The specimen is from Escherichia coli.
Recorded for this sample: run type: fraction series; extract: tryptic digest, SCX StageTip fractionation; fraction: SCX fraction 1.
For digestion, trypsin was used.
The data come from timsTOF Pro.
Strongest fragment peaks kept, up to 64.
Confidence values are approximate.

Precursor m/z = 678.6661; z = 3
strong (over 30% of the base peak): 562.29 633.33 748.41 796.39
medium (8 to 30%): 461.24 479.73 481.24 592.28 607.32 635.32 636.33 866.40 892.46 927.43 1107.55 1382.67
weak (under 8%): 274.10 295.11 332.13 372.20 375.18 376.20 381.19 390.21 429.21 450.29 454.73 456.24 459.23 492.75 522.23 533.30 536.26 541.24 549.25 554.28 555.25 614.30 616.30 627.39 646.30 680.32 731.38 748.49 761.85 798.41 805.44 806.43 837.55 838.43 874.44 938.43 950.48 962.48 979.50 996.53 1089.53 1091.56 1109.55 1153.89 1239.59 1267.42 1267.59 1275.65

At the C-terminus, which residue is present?
Residue: arginine (R).

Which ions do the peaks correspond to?
y4	461.24
y5 +T	562.29
y6 +A	633.33
y7 +Y	796.39
y8 +M	927.43
b5	522.23
b6 +I	635.32
b7 +I	748.41
b8 +G	805.44
b9 +S	892.46
b10 +S	979.50
b11 +Q	1107.55
b11++	554.28
y3-H2O	372.20
y6-NH3	616.30
b7-NH3	731.38
b9-H2O	874.44
b10-H2O++	481.24
b11-H2O	1089.53
a6	607.32

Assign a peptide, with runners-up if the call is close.
AANHQIIGSSQMYATAQSR
Posterior probability: 99%